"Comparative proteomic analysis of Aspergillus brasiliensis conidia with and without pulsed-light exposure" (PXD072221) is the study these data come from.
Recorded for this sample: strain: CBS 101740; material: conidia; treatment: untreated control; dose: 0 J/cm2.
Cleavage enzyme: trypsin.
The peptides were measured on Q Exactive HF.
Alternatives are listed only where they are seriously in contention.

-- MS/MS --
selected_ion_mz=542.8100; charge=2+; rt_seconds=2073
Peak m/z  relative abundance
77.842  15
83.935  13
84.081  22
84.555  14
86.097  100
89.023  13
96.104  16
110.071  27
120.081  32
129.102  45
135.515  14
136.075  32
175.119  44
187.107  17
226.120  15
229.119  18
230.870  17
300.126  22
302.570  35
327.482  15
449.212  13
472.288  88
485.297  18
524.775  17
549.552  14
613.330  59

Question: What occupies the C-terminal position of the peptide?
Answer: Arginine, symbol R.

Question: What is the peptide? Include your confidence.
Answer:
1. DLLRDPSIR 0.95

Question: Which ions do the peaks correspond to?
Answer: {"86.097": "imm L/I", "175.119": "y1", "229.119": "b2", "472.288": "y4", "485.297": "y8++", "613.330": "b5"}

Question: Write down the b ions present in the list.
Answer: b2 and b5.

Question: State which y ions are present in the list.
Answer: y1, y4 and y8.

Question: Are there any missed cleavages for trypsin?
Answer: 1, namely after R4.

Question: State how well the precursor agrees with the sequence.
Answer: Calc. m/z 542.8091, error +1.6 ppm.